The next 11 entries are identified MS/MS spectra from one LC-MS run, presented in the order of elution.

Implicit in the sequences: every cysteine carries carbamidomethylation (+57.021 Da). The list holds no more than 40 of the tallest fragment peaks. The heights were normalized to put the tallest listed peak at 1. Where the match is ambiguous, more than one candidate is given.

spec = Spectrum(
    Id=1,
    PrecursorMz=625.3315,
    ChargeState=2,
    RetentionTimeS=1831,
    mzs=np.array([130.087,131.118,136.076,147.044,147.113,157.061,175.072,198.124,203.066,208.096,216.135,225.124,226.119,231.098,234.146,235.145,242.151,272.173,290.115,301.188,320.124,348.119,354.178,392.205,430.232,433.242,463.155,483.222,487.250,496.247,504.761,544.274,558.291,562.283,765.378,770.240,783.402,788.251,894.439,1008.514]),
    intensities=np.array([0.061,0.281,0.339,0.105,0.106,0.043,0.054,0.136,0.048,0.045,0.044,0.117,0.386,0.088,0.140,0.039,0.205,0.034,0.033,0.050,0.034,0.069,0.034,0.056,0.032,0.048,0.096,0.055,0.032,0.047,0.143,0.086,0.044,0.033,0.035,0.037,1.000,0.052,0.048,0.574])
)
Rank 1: LQPQPQQEGPK
How sure: near certain
Molecular formula: C54H88N16O18
Monoisotopic mass: 1248.6463 Da
Bonds covered: 6 of 10
From protein: Putative cuticle protein (BmorCPH28, C0H6I4)
Position in protein: 85-95
Taxon: Bombyx mori
Explained peaks:
147.113 → y1
301.188 → y3
430.232 → y4
558.291 → y5
783.402 → y7
392.205 → y7++
1008.514 → y9
504.761 → y9++
242.151 → b2
130.087 → y1-NH3
894.439 → y8-NH3
496.247 → y9-NH3++
225.124 → b2-NH3
198.124 → QP-CO internal
226.119 → QP internal
354.178 → QPQ internal
483.222 → PQQE internal

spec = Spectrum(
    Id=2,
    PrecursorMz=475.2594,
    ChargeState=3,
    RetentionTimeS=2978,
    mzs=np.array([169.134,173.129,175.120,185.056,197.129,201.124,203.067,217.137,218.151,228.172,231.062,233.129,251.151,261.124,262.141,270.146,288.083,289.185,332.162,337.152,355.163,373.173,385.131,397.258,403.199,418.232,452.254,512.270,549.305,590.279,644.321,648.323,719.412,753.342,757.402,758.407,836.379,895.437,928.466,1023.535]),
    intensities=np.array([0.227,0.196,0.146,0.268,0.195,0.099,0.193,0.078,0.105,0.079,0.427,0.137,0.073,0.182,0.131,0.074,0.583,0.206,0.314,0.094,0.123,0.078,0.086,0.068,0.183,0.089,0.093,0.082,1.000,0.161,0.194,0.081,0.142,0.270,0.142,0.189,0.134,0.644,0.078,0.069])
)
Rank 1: ISTVKPGTFQSMK
How sure: very likely
Molecular formula: C63H106N16O19S
Monoisotopic mass: 1422.7541 Da
Bonds covered: 3 of 12
From protein: Uncharacterized protein (A0A8R2DKY0)
Position in protein: 696-708
Taxon: Bombyx mori
Explained peaks:
895.437 → y8
1023.535 → y9
512.270 → y9++
201.124 → b2
261.124 → y2-NH3
173.129 → a2
Likely co-fragmented peptide: DDGIPYAAK [z=2] - y2 218.151, b2 231.062, b3 288.083, y3 289.185, y4 452.254, y5 549.305, y7 719.412

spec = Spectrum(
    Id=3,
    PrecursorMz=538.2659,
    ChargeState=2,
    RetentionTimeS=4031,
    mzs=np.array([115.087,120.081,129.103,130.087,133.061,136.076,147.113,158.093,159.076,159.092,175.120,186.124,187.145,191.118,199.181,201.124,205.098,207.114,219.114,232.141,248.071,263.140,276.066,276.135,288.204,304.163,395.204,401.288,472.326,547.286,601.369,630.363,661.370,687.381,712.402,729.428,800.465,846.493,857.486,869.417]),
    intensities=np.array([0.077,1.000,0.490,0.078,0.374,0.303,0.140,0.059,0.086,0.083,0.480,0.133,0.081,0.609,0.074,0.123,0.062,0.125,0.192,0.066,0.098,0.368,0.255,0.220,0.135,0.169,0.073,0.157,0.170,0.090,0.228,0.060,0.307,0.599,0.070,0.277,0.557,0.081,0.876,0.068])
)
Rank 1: DCLGNDLIR
How sure: near certain
Molecular formula: C43H74N14O16S
Monoisotopic mass: 1074.5128 Da
Bonds covered: 6 of 8
From protein: Uncharacterized protein (A0A8R2HR02)
Position in protein: 225-233
Taxon: Bombyx mori
Explained peaks:
175.120 → y1
288.204 → y2
401.288 → y3
630.363 → y5
687.381 → y6
800.465 → y7
276.066 → b2
158.093 → y1-NH3
248.071 → a2

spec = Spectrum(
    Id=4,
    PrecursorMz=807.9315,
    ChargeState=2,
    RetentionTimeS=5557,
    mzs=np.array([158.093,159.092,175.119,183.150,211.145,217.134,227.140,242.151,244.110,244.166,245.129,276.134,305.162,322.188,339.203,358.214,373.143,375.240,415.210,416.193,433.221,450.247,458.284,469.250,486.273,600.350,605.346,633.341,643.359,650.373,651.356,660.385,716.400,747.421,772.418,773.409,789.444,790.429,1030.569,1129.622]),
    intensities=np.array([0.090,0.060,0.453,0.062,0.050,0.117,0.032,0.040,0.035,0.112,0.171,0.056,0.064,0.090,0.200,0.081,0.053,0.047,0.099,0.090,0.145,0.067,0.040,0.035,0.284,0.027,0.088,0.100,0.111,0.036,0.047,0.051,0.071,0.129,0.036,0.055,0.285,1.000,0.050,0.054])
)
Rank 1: WGEIVDVVVMKDPK
How sure: very likely
Molecular formula: C74H119N17O21S
Monoisotopic mass: 1613.8487 Da
Bonds covered: 5 of 13
Explained peaks:
244.166 → y2
1030.569 → y9
1129.622 → y10
244.110 → b2
373.143 → b3
227.140 → y2-NH3
159.092 → imm. W

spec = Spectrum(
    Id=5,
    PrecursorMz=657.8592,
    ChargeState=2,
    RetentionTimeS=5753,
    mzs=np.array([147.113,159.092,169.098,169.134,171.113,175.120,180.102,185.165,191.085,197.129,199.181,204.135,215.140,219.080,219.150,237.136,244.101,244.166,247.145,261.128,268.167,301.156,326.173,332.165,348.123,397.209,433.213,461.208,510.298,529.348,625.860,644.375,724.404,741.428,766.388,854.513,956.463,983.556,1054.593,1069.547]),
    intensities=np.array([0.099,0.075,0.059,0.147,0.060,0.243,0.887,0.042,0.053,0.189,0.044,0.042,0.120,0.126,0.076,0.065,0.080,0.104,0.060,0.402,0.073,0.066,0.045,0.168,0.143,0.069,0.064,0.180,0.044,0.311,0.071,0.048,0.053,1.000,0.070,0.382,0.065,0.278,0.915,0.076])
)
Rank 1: LM(ox)AELPDLLQR
How sure: near certain
Molecular formula: C57H99N15O18S
Monoisotopic mass: 1313.7013 Da
Bonds covered: 7 of 10
From protein: BRO1 domain-containing protein (A0A8R1WH06)
Position in protein: 434-444
Taxon: Bombyx mori
Explained peaks:
175.120 → y1
529.348 → y4
644.375 → y5
741.428 → y6
854.513 → y7
983.556 → y8
1054.593 → y9
261.128 → b2
332.165 → b3
461.208 → b4
724.404 → y6-NH3
197.129 → b2-CH4SO
268.167 → b3-CH4SO
397.209 → b4-CH4SO
510.298 → b5-CH4SO
433.213 → a4
625.860 → precursor-CH4SO++
191.085 → M(ox)A-CO internal
219.080 → M(ox)A internal
326.173 → LPD internal
348.123 → M(ox)AE internal

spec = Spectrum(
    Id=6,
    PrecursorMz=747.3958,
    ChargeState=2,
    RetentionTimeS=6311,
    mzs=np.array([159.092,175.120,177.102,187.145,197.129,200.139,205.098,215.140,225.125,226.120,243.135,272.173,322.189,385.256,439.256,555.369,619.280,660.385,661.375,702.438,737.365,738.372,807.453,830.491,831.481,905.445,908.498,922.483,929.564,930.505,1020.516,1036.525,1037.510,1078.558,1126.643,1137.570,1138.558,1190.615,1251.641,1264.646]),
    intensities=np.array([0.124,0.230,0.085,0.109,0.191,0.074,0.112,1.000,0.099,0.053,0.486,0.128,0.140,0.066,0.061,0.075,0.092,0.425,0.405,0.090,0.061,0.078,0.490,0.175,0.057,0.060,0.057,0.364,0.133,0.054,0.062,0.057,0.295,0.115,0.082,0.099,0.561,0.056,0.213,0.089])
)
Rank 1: GFVNM(ox)VQFGLLPR
How sure: very likely
Molecular formula: C69H108N18O17S
Monoisotopic mass: 1492.7861 Da
Bonds covered: 8 of 12
From protein: Uncharacterized protein (A0A8R2AQY1)
Position in protein: 76-88
Taxon: Bombyx mori
Explained peaks:
175.120 → y1
272.173 → y2
385.256 → y3
555.369 → y5
702.438 → y6
830.491 → y7
929.564 → y8
205.098 → b2
1126.643 → y10-CH4SO
177.102 → a2
Likely co-fragmented peptide: EIITDNFPIQFR [z=2] - b2 243.135, y2 322.189, y5 660.385, y6 807.453, y8 1036.525, y9 1137.570

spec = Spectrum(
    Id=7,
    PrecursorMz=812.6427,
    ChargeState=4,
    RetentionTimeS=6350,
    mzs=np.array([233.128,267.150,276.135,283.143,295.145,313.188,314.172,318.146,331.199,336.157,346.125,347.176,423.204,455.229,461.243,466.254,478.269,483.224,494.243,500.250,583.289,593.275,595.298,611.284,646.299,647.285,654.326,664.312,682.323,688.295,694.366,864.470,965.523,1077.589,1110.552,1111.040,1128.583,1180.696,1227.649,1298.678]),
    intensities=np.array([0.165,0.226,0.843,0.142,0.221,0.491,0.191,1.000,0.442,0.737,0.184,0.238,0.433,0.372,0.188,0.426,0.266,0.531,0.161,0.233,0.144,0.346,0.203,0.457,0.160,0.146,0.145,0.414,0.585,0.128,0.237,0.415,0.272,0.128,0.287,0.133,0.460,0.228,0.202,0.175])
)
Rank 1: SEEWGVNVQPYSGSPANFAVYTGIVEPHGR
How sure: very likely
Molecular formula: C146H211N39O46
Monoisotopic mass: 3246.5370 Da
Bonds covered: 10 of 29
From protein: Serine hydroxymethyltransferase (692975, Q2F5L3)
Position in protein: 92-121
Taxon: Bombyx mori
Explained peaks:
466.254 → y4
595.298 → y5
694.366 → y6
864.470 → y8
965.523 → y9
1128.583 → y10
1227.649 → y11
1298.678 → y12
346.125 → b3
688.295 → b6
283.143 → PAN internal
313.188 → VNV internal

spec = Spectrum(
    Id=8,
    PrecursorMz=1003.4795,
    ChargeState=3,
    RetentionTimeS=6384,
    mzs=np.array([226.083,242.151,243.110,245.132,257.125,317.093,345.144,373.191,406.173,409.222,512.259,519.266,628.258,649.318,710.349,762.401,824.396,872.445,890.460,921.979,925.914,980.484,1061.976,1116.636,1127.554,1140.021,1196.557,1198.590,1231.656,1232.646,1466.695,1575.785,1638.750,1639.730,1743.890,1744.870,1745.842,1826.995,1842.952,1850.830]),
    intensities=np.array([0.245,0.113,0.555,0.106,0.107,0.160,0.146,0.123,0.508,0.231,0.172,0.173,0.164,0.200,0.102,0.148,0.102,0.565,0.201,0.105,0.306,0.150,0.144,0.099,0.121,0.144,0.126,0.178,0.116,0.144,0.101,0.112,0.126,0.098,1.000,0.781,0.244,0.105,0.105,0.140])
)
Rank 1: SSCTTEGAQLMVPASEQDIIQLHSMFK
How sure: very likely
Molecular formula: C127H206N34O44S3
Monoisotopic mass: 3007.4089 Da
Bonds covered: 9 of 26
From protein: Immulectin (692630, Q7Z1E5)
Position in protein: 53-79
Taxon: Bombyx mori
Explained peaks:
512.259 → y4
649.318 → y5
762.401 → y6
890.460 → y7
1116.636 → y9
1231.656 → y10
1575.785 → y13
1743.890 → y15
872.445 → y15++
1842.952 → y16
921.979 → y16++
373.191 → y6-NH3++
317.093 → b3-H2O
257.125 → GAQ internal
345.144 → SEQ internal
628.258 → PASEQD internal

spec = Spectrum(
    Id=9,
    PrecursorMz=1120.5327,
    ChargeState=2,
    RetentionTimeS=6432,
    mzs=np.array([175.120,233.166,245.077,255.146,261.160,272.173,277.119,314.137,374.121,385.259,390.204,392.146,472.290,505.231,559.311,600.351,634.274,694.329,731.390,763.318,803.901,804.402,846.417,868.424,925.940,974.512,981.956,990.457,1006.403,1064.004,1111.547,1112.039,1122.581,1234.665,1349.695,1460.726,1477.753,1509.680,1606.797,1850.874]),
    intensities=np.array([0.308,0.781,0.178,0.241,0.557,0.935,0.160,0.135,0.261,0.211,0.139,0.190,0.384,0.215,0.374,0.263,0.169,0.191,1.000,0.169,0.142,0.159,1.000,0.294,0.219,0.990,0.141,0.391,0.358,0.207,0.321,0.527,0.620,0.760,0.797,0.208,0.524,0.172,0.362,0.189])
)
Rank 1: LFEDEEQDLFKDMQSLPR
How sure: near certain
Molecular formula: C98H150N24O34S
Monoisotopic mass: 2239.0467 Da
Bonds covered: 15 of 17
Explained peaks:
175.120 → y1
272.173 → y2
385.259 → y3
472.290 → y4
600.351 → y5
731.390 → y6
846.417 → y7
974.512 → y8
1234.665 → y10
1349.695 → y11
1477.753 → y12
1606.797 → y13
803.901 → y13++
868.424 → y14++
1850.874 → y15
925.940 → y15++
990.457 → y16++
261.160 → b2
390.204 → b3
505.231 → b4
634.274 → b5
763.318 → b6
1006.403 → b8
1509.680 → b12
255.146 → y2-NH3
1460.726 → y12-NH3
233.166 → a2
245.077 → ED internal
277.119 → FE internal
374.121 → EDE internal
392.146 → FED internal
804.402 → y13++ iso1

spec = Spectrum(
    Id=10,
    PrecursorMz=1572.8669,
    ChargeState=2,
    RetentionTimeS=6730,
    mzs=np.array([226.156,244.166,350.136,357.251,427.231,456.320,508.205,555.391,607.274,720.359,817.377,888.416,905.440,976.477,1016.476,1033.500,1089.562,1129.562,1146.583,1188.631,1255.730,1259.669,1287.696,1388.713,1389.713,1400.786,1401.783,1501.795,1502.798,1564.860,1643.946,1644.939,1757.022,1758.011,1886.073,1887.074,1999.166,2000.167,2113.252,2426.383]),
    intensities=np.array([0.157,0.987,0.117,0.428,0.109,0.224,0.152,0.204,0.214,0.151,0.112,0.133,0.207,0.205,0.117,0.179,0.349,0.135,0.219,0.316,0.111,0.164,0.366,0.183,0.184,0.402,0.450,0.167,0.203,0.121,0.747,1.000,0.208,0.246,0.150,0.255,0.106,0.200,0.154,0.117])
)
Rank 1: YGESAVLNAQLIEIPYKGDQSSLIVVLPK
How sure: near certain
Molecular formula: C144H234N34O44
Monoisotopic mass: 3143.7118 Da
Bonds covered: 15 of 28
Explained peaks:
244.166 → y2
357.251 → y3
456.320 → y4
555.391 → y5
1255.730 → y12
1643.946 → y15
1757.022 → y16
1886.073 → y17
1999.166 → y18
350.136 → b3
508.205 → b5
607.274 → b6
720.359 → b7
905.440 → b9
1033.500 → b10
1146.583 → b11
1259.669 → b12
1388.713 → b13
1501.795 → b14
226.156 → y2-H2O
817.377 → b8-NH3
888.416 → b9-NH3
1016.476 → b10-NH3
1129.562 → b11-NH3
427.231 → LNAQ internal
1389.713 → b13 iso1
1502.798 → b14 iso1
1644.939 → y15 iso1
1758.011 → y16 iso1
1887.074 → y17 iso1
2000.167 → y18 iso1

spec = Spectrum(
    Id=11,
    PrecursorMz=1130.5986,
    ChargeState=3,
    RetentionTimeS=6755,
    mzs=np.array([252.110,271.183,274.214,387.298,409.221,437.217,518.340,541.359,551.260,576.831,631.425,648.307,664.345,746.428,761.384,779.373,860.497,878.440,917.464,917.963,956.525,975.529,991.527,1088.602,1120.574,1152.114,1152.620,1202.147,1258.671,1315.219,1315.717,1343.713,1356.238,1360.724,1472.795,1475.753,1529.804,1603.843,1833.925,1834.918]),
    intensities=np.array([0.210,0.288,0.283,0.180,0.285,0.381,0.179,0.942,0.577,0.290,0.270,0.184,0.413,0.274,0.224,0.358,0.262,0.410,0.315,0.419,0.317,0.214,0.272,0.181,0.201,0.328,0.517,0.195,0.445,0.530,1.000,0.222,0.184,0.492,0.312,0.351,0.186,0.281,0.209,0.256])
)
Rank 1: ALFDSNIINVYLDEKYPEIPLQASDPLRR
How sure: very likely
Molecular formula: C154H241N39O47
Monoisotopic mass: 3388.7667 Da
Bonds covered: 9 of 28
From protein: Glutathione S-transferase omega 1 (692819, Q2F689)
Position in protein: 77-105
Taxon: Bombyx mori
Explained peaks:
541.359 → y4
271.183 → y4++
576.831 → y10++
746.428 → y13++
956.525 → y16++
1152.114 → y19++
1258.671 → y21++
1315.219 → y22++
1529.804 → y26++
648.307 → b6
761.384 → b7
1152.620 → y19++ iso1
1315.717 → y22++ iso1

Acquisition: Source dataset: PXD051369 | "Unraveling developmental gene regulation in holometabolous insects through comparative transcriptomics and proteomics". The sample was prepared from Bombyx mori. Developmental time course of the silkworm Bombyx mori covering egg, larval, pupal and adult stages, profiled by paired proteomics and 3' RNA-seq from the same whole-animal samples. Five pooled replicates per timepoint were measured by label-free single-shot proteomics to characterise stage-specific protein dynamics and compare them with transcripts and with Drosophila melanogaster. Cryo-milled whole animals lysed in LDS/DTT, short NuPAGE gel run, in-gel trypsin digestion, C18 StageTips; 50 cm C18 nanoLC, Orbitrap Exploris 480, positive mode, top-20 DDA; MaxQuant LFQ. Sample details: material: whole animal; time: pupa, day 3 post-pupation; stage: pupa. Enzyme used for proteolysis: trypsin. The instrument was Orbitrap Exploris 480, and the fragmentation method was HCD.